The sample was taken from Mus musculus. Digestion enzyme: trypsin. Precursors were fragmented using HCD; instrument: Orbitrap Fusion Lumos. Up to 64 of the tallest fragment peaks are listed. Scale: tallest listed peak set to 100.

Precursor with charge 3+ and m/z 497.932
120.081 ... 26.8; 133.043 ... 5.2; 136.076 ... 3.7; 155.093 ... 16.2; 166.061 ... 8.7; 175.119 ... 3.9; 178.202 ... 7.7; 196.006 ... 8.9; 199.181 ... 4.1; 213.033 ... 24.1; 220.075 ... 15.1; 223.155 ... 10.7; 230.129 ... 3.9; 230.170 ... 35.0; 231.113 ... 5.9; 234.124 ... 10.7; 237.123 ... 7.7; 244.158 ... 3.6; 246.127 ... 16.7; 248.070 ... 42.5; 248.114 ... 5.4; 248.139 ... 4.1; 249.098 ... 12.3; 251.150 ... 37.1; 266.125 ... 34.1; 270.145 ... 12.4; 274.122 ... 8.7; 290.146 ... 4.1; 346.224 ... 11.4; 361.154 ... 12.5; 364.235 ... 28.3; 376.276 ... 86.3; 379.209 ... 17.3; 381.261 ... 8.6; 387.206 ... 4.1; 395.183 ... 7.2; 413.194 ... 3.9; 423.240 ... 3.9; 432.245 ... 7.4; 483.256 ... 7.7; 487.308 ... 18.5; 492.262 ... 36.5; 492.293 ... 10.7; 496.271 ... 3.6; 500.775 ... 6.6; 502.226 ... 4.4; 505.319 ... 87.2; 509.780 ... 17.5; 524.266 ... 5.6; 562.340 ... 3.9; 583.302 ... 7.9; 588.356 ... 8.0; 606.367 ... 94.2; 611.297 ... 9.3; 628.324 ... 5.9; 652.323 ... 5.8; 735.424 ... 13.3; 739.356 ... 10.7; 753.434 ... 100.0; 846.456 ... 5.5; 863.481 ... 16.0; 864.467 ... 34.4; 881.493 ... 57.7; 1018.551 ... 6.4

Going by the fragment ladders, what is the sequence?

Neutral precursor mass: 1490.774 Da, from m/z 497.932 at charge 3+.

Beginning at water plus a proton (19.018), read the y ions from the C-terminus:
y1 376.276: +357.258 = K(+229.16)
y2 505.319: +129.043 = E
y3 606.367: +101.048 = T
y4 753.434: +147.067 = F
y5 881.493: +128.059 = Q
y6 1018.551: +137.058 = H
Spacing between the final y ion and MH+: 473.23 = an open gap

Reading from the N-terminal end, the b series starts at a proton (1.007):
b2 248.070: +247.063 = a gap that may be C(+57.02) + S (this step gives no order)
b3 361.154: +113.084 = L/I
b5 611.297: +250.143 = a gap that may be H + L/I (this step gives no order)
b6 739.356: +128.059 = Q

From b 361.154, y 1018.551 and the neutral mass: 113.08 = L/I

The steps fix <247.063>LLHQFTEK(tmt), where a mass stands for residues that they leave open. Mass does not tell L from I, so L stands for either.

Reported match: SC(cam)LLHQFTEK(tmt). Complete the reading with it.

247.063 Da is SC(cam), whose residues add up to 247.063.
Total: 1490.775 Da calculated, 1490.774 Da from the precursor.

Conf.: near certain
Peak labels:
120.081 → immonium F
133.043 → immonium C(cam)
220.075 → a2
223.155 → int. LH-CO
230.170 → tag ion
244.158 → y2-H2O^2
246.127 → int. C(cam)L-CO
248.070 → b2
251.150 → int. LH
266.125 → int. HQ
274.122 → int. C(cam)L
361.154 → b3
364.235 → int. LLH
376.276 → y1
379.209 → int. LHQ
387.206 → int. C(cam)LL
413.194 → int. HQF
432.245 → y5-H2O^2
487.308 → y2-H2O
492.262 → p-NH3^3
492.293 → int. LLHQ
500.775 → y6-H2O^2
505.319 → y2
509.780 → y6^2
524.266 → int. C(cam)LLH
583.302 → a5
588.356 → y3-H2O
606.367 → y3
611.297 → b5
735.424 → y4-H2O
739.356 → b6
753.434 → y4
863.481 → y5-H2O
864.467 → y5-NH3
881.493 → y5
1018.551 → y6